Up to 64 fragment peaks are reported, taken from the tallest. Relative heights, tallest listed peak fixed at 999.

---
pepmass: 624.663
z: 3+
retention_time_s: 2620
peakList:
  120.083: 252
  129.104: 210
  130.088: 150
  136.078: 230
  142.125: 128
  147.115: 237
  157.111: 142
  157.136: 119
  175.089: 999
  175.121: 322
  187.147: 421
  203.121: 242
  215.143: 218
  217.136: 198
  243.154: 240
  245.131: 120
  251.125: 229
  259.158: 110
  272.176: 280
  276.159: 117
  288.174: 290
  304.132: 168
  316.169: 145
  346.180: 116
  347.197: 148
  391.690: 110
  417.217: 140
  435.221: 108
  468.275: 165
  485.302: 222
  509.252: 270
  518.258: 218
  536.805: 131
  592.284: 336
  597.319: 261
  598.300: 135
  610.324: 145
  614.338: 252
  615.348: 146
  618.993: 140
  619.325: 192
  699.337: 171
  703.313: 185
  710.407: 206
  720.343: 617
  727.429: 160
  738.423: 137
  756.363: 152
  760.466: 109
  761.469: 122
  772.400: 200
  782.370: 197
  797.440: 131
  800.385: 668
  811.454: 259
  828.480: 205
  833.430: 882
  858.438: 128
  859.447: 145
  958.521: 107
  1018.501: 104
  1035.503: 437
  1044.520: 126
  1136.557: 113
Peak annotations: y1+ +R (175.121), y2+ +P (272.176), y4+ +GR (485.302), y4++ (243.154), y5+ +E (614.338), y6+ +L (727.429), y7+ +T (828.480), y9++ +PF (536.805), y14++ (858.438), b3+ +RFM (435.221), b5+ +YT (699.337), b6+ +T (800.385), b8+ +PF (1044.520), y1-H2O+ (157.111), y4-NH3+ (468.275), y5-NH3+ (597.319), y6-NH3+ (710.407), y7-NH3+ (811.454), y8-NH3+ (958.521), b3-H2O+ (417.217), b6-H2O+ (782.370), b6-H2O++ (391.690), precursor-NH3+++ (618.993), int(TPF) (346.180), imm. F (120.083), imm. Y (136.078), precursor-NH3+++ isotope (619.325)
Possible sequences:
1) RFMYTTPFTLEGRPR 0.99
Modifications: none
Molecular formula: C85H130N24O22S
Explained intensity: 39%
Stretches of unproven order: F2-M3, Y4-T5, P7-F8, G12-R13

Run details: Source species: Homo sapiens. Protease for the digest: trypsin. The experiment used HCD for fragmentation.